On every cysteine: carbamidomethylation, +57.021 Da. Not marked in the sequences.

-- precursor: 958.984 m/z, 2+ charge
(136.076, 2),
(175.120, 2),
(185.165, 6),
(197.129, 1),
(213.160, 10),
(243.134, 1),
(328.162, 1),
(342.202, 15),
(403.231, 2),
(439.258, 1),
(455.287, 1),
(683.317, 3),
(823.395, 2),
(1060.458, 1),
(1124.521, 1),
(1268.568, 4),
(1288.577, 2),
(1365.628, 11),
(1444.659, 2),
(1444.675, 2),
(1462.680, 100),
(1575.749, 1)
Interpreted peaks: 175.12 (y1 +R), 403.23 (y3 +ID), 823.40 (y7), 1124.52 (y10 +ATE), 1268.57 (y12 +GS), 1365.63 (y13 +P), 683.32 (y13++), 1462.68 (y14 +P), 213.16 (b2 +VI), 342.20 (b3 +E), 455.29 (b4 +L), 1444.68 (y14-H2O), 185.17 (a2), 243.13 (internal-IE)
Best candidate: VIELPPGSATEFSADIDR, very high
Modifications: none
Elemental formula: C84H133N21O30
Calculated mass: 1915.9527 Da
Backbone bonds with an ion: 9 of 17
Measured neutral mass: 1915.953 Da
Residues the ladder does not order: V1-I2, G7-S8, A9-E11, F12-D15, I16-D17

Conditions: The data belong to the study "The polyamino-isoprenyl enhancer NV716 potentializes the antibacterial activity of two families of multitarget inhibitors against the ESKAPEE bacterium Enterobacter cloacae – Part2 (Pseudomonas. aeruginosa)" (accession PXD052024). Source organism: Pseudomonas aeruginosa BWHPSA046. Conditions of this sample: strain: PAO1; material: total cell lysate; extract: streptavidin enrichment of desthiobiotin-clicked proteins. Peptides were generated by digestion with trypsin. What were the spectra measured on? Q Exactive Plus. Fragment peaks have been charge-reduced to 1+ wherever their charge could be determined.